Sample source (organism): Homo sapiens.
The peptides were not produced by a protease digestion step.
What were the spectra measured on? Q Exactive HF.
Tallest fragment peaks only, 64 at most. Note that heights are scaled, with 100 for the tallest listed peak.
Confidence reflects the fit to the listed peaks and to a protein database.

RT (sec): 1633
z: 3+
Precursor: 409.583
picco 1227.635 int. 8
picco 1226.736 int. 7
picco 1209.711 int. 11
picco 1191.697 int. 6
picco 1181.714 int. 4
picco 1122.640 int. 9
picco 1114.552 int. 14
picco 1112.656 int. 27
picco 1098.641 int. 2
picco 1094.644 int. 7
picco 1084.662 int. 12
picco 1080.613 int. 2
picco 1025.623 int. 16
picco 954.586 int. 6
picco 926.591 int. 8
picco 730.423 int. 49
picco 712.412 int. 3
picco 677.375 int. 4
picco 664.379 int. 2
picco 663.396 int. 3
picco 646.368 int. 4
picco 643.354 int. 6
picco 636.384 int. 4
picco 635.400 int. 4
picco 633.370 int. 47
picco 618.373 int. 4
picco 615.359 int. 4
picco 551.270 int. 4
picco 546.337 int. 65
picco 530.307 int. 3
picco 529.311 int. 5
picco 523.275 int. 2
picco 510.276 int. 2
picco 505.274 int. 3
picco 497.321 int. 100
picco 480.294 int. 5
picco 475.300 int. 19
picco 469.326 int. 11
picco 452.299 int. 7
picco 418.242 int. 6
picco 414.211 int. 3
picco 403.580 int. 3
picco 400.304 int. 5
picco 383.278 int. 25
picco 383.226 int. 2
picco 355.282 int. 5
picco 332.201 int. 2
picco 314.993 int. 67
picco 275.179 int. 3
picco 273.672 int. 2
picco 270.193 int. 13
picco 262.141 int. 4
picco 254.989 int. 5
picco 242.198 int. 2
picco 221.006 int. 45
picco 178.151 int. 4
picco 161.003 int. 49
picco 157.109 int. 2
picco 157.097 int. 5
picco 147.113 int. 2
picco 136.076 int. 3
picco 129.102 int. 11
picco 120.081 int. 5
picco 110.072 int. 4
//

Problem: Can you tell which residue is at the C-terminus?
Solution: Lysine, symbol K.

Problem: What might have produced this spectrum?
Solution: RLLNPSATRAK
Est. probability: 0.99
Other possibilities: none close

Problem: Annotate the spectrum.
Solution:
mz,ion
147.11,y(1)
475.30,y(4)
546.34,y(5)
273.67,y(5)^2
633.37,y(6)
730.42,y(7)
270.19,b(2)
383.28,b(3)
497.32,b(4)
129.10,y(1)-H2O
529.31,y(5)-NH3
615.36,y(6)-H2O
712.41,y(7)-H2O
480.29,b(4)-NH3
663.40,b(6)-H2O
664.38,b(6)-NH3
332.20,b(6)-H2O^2
418.24,b(8)-H2O^2
242.20,a(2)
355.28,a(3)
469.33,a(4)
403.58,p-H2O^3
1226.74,p

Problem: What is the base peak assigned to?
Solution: Identity of m/z 497.321: b(4) - the first 4 residues (RLLN), charge 1+.

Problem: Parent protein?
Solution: Ribosome biogenesis protein NOP53 (NOP53, Q9NZM5), residues 171 to 181.

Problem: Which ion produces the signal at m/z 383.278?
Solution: The ion at m/z 383.278 is b(3), corresponding to the first 3 residues (RLL), charge 1+.